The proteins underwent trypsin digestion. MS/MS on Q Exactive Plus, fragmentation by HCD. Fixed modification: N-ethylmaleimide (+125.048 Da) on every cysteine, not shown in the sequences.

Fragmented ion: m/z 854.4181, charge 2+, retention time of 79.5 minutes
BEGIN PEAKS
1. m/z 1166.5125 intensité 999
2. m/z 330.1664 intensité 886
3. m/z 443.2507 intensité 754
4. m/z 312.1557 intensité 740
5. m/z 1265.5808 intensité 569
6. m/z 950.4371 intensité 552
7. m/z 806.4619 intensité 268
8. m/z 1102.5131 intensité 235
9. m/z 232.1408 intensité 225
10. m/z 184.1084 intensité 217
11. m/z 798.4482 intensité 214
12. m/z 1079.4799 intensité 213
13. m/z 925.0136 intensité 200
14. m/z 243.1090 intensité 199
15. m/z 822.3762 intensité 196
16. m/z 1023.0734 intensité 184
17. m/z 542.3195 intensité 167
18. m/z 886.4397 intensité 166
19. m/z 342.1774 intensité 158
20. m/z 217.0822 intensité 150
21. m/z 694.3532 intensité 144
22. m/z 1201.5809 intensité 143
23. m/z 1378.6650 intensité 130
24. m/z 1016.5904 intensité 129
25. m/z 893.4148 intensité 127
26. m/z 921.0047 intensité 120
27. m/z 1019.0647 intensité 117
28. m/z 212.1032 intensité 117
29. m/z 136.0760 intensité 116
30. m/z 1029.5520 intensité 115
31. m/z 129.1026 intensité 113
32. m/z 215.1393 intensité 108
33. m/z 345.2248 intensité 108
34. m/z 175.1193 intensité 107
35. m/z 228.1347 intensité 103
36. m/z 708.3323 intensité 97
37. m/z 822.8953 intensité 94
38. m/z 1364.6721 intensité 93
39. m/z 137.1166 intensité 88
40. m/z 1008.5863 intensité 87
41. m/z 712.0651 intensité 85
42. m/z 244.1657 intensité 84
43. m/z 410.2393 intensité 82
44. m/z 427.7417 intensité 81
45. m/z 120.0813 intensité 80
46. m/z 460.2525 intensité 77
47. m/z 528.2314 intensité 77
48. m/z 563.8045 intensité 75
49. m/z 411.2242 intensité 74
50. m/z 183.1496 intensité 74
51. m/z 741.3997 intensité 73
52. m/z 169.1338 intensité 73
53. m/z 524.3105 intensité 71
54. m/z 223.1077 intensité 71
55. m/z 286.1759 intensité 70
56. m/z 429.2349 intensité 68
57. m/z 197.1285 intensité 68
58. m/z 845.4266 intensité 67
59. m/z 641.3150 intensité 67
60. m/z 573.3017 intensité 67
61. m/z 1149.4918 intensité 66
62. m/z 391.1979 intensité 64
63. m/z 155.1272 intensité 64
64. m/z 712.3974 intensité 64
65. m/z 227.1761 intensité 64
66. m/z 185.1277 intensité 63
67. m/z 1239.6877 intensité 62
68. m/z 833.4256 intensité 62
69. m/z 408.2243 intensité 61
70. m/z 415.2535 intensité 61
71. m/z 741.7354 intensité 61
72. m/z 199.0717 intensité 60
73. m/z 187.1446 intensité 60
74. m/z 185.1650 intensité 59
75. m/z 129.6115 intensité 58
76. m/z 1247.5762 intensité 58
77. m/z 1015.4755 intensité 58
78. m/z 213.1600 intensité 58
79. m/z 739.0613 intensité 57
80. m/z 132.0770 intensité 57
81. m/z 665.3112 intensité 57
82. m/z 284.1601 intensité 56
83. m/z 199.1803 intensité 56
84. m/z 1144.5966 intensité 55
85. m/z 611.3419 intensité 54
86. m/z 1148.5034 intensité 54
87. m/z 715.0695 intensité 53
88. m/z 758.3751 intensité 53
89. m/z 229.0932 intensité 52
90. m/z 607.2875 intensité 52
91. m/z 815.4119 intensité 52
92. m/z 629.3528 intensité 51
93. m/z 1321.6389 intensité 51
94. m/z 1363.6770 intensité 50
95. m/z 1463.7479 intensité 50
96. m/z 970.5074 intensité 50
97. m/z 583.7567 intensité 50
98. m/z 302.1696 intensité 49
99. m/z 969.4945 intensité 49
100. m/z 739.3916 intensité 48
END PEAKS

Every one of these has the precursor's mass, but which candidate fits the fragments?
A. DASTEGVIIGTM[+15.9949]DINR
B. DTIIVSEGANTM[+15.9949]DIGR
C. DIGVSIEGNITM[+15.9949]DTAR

B fits best. Matches (b and y ions) = 3 for A, 20 for B and 1 for C.

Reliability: high
Ions assigned: 175.1193 (y1) | 185.1650 (internal IV-CO) | 187.1446 (internal TI-CO) | 197.1285 (internal TI-H2O) | 199.0717 (b2-H2O) | 199.1803 (internal II-CO) | 213.1600 (internal IV) | 215.1393 (internal TI) | 217.0822 (b2) | 227.1761 (internal II) | 232.1408 (y2) | 243.1090 (internal GAN) | 302.1696 (a3) | 312.1557 (b3-H2O) | 330.1664 (b3) | 345.2248 (y3) | 415.2535 (a4) | 429.2349 (internal IVSE) | 443.2507 (b4) | 460.2525 (y4) | 524.3105 (b5-H2O) | 542.3195 (b5) | 583.7567 (y11++) | 607.2875 (y5) | 611.3419 (b6-H2O) | 629.3528 (b6) | 708.3323 (y6) | 758.3751 (y7-CH4SO) | 815.4119 (b8) | 822.3762 (y7) | 886.4397 (y9-CH4SO) | 893.4148 (y8) | 950.4371 (y9) | 1015.4755 (y10-CH4SO) | 1079.4799 (y10) | 1102.5131 (y11-CH4SO) | 1148.5034 (y11-H2O) | 1149.4918 (y11-NH3) | 1166.5125 (y11) | 1201.5809 (y12-CH4SO) | 1247.5762 (y12-H2O) | 1265.5808 (y12) | 1378.6650 (y13)